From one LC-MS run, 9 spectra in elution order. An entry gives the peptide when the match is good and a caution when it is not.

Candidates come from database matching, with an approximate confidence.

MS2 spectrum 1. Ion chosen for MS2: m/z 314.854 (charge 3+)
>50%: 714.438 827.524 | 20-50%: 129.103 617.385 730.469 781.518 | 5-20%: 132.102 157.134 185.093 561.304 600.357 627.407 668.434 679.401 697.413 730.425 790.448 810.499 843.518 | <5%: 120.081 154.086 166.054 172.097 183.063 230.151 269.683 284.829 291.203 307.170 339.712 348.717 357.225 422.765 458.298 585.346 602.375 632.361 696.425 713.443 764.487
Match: not identified

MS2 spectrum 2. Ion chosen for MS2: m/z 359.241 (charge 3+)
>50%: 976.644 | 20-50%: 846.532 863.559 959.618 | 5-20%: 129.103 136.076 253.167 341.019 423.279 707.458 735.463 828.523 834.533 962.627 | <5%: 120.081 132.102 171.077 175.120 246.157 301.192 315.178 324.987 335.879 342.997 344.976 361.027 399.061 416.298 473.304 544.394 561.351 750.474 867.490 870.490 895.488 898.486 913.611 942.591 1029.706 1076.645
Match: VLRYKRKL, firm
Mods: none
Explained intensity: 60%
Interpreted peaks: y7 (976.644); y6 (863.559); y7-NH3 (959.618); y6-NH3 (846.532); imm Y (136.076); y5 (707.458); y1 (132.102); LRYK internal (561.351); y4 (544.394); y3 (416.298)

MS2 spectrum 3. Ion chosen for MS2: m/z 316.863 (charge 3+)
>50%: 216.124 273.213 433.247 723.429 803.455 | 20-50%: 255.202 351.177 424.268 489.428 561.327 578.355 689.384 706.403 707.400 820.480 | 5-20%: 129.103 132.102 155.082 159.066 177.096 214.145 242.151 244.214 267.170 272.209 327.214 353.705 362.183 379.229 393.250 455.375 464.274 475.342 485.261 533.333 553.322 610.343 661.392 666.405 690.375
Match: KPGLRHQL, firm
Mods: none
Explained intensity: 36%
Interpreted peaks: y6 (723.429); y7-NH3 (803.455); PGLRH internal (561.327); PGLRHQ internal (689.384); y7 (820.480); y6-NH3 (706.403); PGLR internal (424.268); y5 (666.405); y2-H2O (242.151); GLRH internal (464.274); y1 (132.102); GLR internal (327.214); y6-NH3^2 (353.705); y4 (553.322)

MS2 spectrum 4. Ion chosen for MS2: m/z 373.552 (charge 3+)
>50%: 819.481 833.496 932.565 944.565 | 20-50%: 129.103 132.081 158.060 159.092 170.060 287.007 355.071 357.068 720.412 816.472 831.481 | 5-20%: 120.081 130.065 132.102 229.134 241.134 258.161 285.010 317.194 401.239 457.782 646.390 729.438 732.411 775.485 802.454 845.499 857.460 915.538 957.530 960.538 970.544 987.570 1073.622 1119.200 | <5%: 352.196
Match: no confident match

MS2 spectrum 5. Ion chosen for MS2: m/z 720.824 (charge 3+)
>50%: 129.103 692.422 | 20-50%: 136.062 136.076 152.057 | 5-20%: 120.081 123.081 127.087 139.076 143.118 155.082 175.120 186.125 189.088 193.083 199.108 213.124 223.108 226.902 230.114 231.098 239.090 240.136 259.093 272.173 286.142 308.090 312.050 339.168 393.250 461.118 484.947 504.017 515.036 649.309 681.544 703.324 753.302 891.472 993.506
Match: no reliable match

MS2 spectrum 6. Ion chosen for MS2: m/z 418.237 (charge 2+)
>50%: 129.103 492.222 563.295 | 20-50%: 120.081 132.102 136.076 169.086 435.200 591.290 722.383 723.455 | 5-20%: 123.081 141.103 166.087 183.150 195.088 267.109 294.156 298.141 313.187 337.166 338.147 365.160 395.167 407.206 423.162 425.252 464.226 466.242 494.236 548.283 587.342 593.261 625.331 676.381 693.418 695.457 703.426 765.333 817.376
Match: LPAEHGVL, good; or IPAHEGVL, speculative
Mods: none
Explained intensity: 15%
Interpreted peaks, taking the likeliest candidate: y7 (722.383); y1 (132.102); y4 (425.252); y6 (625.331); a2 (183.150); b5 (548.283)

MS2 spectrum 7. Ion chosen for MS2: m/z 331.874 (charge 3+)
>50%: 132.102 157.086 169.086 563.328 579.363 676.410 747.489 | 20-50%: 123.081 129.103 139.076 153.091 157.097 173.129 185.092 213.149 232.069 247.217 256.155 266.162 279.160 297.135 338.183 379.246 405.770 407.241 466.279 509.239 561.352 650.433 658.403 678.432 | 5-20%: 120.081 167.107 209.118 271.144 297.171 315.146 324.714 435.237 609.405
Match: HLKSIPVSL, good
Mods: none
Explained intensity: 23%
Interpreted peaks: b6 (676.410); b5 (579.363); y1 (132.102); b5-H2O (561.352); b4 (466.279); b6-H2O (658.403); b3 (379.246)

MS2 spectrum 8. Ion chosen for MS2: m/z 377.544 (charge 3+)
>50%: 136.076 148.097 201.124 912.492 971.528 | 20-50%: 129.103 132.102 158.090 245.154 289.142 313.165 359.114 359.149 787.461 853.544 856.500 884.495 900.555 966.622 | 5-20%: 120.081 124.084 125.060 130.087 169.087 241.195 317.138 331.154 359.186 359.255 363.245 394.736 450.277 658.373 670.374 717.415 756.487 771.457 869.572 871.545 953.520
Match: no peptide assigned

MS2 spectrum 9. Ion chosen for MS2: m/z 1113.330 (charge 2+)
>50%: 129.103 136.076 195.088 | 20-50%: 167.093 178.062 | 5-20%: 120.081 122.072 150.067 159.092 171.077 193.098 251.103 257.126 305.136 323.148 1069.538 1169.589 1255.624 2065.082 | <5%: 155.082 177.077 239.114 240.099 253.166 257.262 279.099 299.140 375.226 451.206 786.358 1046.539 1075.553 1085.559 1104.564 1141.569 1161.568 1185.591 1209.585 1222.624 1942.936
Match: not identified

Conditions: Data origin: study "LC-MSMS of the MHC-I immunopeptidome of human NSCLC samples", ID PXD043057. Sampled organism(s): Homo sapiens. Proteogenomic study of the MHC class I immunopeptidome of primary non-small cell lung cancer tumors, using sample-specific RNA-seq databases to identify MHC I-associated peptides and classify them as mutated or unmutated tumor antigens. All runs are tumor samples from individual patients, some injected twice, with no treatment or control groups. Recorded for this sample: material: lung tumor tissue; clinical group: non-small cell lung carcinoma; extract: MHC class I immunoprecipitation (W6/32), eluted peptides. Take into account that no protease digestion was applied to these peptides. Mass spectrometer used: orbitrap.